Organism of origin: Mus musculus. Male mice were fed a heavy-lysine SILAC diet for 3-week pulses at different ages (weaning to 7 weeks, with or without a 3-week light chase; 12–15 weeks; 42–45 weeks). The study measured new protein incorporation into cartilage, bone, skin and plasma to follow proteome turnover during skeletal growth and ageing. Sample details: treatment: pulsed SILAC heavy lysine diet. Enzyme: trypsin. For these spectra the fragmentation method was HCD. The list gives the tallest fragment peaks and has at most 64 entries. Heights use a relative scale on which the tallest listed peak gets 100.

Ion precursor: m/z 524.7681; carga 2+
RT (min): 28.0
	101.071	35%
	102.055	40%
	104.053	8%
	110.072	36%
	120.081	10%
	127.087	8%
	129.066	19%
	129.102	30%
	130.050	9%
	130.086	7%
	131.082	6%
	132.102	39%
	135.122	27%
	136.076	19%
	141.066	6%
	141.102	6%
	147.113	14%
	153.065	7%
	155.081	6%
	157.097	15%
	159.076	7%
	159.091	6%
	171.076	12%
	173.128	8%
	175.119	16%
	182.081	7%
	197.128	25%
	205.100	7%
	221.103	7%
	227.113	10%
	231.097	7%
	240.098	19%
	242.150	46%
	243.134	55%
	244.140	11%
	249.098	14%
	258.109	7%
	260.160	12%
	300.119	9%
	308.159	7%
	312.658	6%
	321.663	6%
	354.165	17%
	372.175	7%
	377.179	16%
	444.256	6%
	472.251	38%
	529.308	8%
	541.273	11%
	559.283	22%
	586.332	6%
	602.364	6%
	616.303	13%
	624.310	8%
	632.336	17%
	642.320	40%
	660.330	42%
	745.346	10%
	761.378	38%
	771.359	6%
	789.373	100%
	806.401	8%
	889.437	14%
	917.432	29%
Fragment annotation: 132.102 y1 +L; 260.160 y2 +Q; 244.140 b2 +SR; 472.251 b4 +VE; 559.283 b5 +S; 660.330 b6 +T; 789.373 b7 +E; 917.432 b8 +Q; 242.150 y2-18; 243.134 y2-17; 372.175 y3-17; 227.113 b2-17; 541.273 b5-18; 642.320 b6-18; 321.663 b6-18^2; 771.359 b7-18; 444.256 a4; 632.336 a6; 761.378 a7; 889.437 a8; 101.071 Imm-Q; 102.055 Imm-E
Sequence: SRVESTEQL
Confidence: 99%
Modifications: none; Calculated monoisotopic mass: 1047.5197 Da; Precursor mass error: +1.9 ppm; Bonds covered: 6 of 8; Taxon: Mus musculus